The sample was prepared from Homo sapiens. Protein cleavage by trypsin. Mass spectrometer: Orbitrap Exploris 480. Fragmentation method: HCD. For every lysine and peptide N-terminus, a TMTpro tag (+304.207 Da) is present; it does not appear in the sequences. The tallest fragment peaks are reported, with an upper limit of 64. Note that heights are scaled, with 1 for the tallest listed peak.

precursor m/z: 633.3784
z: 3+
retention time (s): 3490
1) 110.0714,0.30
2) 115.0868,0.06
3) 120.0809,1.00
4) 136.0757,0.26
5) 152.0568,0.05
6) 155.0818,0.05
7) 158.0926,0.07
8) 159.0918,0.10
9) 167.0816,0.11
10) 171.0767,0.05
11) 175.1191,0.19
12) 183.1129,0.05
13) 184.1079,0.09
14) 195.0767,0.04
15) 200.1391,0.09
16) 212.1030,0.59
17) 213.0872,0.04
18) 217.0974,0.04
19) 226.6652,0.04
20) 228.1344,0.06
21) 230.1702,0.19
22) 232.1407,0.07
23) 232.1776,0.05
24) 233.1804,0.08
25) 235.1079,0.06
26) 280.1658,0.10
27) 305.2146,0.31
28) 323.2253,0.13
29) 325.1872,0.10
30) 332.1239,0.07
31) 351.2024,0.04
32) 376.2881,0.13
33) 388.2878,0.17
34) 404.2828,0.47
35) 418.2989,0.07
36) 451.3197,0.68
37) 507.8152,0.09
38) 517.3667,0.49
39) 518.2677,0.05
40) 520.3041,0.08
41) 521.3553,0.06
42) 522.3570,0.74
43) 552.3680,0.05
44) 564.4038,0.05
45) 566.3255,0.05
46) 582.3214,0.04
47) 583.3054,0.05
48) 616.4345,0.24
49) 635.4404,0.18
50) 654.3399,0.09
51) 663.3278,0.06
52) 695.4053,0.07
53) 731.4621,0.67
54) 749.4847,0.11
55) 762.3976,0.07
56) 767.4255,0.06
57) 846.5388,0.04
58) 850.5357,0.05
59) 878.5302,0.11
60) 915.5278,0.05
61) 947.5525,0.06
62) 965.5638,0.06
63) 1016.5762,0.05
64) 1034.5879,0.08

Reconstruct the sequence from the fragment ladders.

The 3+ precursor ion, m/z 633.3784, has neutral mass 1897.113 Da.

y ladder as read from the C-terminus, with water plus a proton (19.018) as the base:
y1 451.3197: +432.3019 = K(+304.21)
y2 522.3570: +71.0373 = A
y3 635.4404: +113.0834 = L/I
y4 749.4847: +114.0443 = N
y5 846.5388: +97.0541 = P
Interval from the last y ion to the full peptide (MH+): 1051.58 = unidentified residues

b series, N-terminal end first, starting from the mass of a proton (1.007):
b1 404.2828: +403.2755 = V with the terminal +304.21
b2 517.3667: +113.0839 = L/I
b3 616.4345: +99.0678 = V
b4 731.4621: +115.0276 = D
b5 878.5302: +147.0681 = F
b6 965.5638: +87.0336 = S

Between the cleavages of b 965.5638 and y 846.5388, by the precursor mass: 87.03 = S

The peptide VIVDFSSPNIAK is the match, with a theoretical mass of 1897.117 Da. The steps do not tell L from I, so the letters chosen there are not shown by the ladders.

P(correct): 99%
Peak annotations: 120.08 is immonium F; 184.11 is int(PN-CO); 200.14 is int(NI-CO); 212.10 is int(PN); 217.10 is int(FS-H2O); 228.13 is int(NI); 235.11 is int(FS); 305.21 is tag ion; 325.19 is int(PNI); 376.29 is a1; 404.28 is b1; 451.32 is y1; 517.37 is b2; 522.36 is y2; 616.43 is b3; 635.44 is y3; 731.46 is b4; 749.48 is y4; 846.54 is y5; 850.54 is a5; 878.53 is b5; 947.55 is b6-H2O; 965.56 is b6; 1034.59 is b7-H2O